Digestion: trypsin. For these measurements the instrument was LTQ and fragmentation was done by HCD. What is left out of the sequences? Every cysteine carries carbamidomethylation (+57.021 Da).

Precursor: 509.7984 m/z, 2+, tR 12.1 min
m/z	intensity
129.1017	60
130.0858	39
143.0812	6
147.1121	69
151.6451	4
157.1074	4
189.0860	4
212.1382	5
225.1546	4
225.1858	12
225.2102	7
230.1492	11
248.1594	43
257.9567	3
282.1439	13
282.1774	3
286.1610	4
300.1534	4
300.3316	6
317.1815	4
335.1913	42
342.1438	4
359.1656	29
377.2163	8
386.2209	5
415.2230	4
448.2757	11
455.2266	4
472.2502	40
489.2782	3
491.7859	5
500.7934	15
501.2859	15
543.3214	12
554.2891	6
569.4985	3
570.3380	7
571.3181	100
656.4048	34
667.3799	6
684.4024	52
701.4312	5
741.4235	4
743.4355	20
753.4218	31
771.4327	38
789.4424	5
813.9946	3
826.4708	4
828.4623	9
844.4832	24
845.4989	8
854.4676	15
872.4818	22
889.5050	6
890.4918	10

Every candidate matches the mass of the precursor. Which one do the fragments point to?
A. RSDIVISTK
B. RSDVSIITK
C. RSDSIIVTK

A
b and y ions matched to peaks: 12 for A, 6 for B and 6 for C.

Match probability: 99%
Matched peaks:
mz,ion
147.1121,y1
248.1594,y2
335.1913,y3
448.2757,y4
359.1656,b3
472.2502,b4
571.3181,b5
286.1610,b5++
684.4024,b6
771.4327,b7
386.2209,b7++
872.4818,b8
129.1017,y1-H2O
130.0858,y1-NH3
230.1492,y2-H2O
317.1815,y3-H2O
342.1438,b3-NH3
455.2266,b4-NH3
554.2891,b5-NH3
667.3799,b6-NH3
753.4218,b7-H2O
377.2163,b7-H2O++
854.4676,b8-H2O
543.3214,a5
656.4048,a6
743.4355,a7
844.4832,a8
500.7934,prec-H2O++
501.2859,prec-NH3++
189.0860,int. ST